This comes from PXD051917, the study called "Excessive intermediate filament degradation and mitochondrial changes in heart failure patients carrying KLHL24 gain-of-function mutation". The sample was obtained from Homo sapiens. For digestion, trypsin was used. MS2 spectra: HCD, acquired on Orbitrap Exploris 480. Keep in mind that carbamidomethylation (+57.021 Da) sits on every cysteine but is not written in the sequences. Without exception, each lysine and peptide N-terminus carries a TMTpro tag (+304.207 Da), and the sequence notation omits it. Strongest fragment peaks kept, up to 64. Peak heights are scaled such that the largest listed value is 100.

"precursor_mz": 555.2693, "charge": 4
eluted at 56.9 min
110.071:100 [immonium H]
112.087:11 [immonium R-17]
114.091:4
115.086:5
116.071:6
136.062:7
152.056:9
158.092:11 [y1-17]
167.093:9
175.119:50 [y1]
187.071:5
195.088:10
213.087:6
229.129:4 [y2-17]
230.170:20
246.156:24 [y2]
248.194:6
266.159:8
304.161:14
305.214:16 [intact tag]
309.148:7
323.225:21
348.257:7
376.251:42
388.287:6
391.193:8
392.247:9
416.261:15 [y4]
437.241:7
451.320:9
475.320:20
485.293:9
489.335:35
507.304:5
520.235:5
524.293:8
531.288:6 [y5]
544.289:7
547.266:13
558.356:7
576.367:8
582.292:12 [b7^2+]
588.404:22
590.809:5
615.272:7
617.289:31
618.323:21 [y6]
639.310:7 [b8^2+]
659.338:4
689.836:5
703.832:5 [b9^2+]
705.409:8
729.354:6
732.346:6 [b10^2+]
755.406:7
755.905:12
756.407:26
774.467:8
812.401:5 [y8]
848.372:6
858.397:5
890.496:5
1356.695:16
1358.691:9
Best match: WRDTANDNEGHSDGLAR
Assignment confidence: almost certain
Modifications: only the fixed ones | Molecular formula: C85[13C]7H141N29[15N]2O33 | Calculated monoisotopic mass: 2217.0484 Da | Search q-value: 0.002 | Organism: Homo sapiens | Order taken from the database: W1-D7, G14-L15